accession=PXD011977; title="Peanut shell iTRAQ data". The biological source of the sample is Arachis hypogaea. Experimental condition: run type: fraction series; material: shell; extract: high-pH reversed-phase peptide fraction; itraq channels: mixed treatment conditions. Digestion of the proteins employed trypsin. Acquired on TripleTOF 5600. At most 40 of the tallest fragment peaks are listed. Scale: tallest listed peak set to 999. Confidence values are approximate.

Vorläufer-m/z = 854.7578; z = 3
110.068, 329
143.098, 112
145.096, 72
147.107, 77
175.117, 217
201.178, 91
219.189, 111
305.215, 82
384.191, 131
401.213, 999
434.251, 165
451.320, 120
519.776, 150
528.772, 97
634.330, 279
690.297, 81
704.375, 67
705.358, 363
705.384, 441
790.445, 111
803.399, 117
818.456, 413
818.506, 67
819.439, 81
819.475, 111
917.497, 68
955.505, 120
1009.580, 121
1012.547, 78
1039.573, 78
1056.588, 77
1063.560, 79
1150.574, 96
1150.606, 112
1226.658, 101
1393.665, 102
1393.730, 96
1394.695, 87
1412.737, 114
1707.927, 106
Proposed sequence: [iTRAQ8plex]-EAEAIHTLGADSFLLSSDPER [0.99]
Mods: an iTRAQ 8-plex tag on the N-terminus | Chemical formula: C104[13C]7H176N29[15N]O39 | Calculated mass: 2561.2916 Da | Explained intensity: 60% | Backbone bonds with an ion: 13 of 20 | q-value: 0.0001 | Source protein: Enoyl reductase (ER) domain-containing protein (Ahy_B03g063593, A0A444ZXU4) | Protein positions: 212-232 | Order not shown by the fragments: A2-E3, T7-L8, A10-D11, F13-L14, S16-D18, P19-E20
Peak assignments: 175.12 y1 | 401.21 y3 | 690.30 y6 | 803.40 y7 | 1063.56 y9 | 1150.57 y10 | 1393.67 y13 | 434.25 b1 | 634.33 b3 | 705.38 b4 | 818.46 b5 | 955.51 b6 | 1226.66 b9 | 1412.74 b11 | 384.19 y3-17 | 519.78 b7-18^2+ | 1394.70 b11-18 | 305.22 whole tag